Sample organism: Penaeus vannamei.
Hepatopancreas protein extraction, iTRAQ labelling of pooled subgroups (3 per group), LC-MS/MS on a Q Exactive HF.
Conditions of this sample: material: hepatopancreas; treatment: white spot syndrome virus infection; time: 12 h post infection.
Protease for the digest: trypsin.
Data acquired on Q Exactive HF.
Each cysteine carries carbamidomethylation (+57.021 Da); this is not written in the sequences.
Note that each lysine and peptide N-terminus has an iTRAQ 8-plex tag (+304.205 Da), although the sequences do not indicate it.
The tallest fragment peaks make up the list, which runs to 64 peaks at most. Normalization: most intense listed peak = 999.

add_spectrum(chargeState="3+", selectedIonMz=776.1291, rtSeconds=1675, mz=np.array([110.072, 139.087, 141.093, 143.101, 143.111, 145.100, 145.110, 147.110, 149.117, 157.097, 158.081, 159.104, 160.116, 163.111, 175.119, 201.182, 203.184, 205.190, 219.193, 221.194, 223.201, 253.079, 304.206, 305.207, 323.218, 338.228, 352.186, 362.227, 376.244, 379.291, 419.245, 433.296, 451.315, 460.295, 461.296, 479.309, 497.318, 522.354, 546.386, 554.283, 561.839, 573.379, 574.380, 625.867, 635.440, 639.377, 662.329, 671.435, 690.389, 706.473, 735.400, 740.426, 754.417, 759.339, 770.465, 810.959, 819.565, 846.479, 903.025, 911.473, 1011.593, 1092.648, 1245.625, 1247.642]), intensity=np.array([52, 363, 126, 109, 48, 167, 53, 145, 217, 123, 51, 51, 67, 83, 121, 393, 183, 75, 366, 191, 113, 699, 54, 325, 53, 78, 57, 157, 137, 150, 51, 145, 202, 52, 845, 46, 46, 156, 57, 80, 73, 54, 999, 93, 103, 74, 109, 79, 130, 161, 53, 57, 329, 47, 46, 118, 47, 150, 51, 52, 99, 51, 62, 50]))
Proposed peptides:
- QKQEQEQIALAK, almost certain, 99%
Modified residues: only the fixed ones; Elemental formula: C81[13C]21H176N27[15N]3O30; Mass error: -5.6 ppm; Backbone bonds with an ion: 9 of 11; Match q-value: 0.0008; Residues the ladder does not order: Q1-Q3
Assignments:
m/z 754.417: b7(2+)
m/z 451.315: y1
m/z 706.473: y4
m/z 522.354: y2
m/z 846.479: b9(2+)
m/z 690.389: b6(2+)
m/z 810.959: b8(2+)
m/z 635.440: y3
m/z 625.867: b5(2+)
m/z 561.839: b4(2+)
m/z 903.025: b10(2+)
m/z 819.565: y5
m/z 497.318: b3(2+)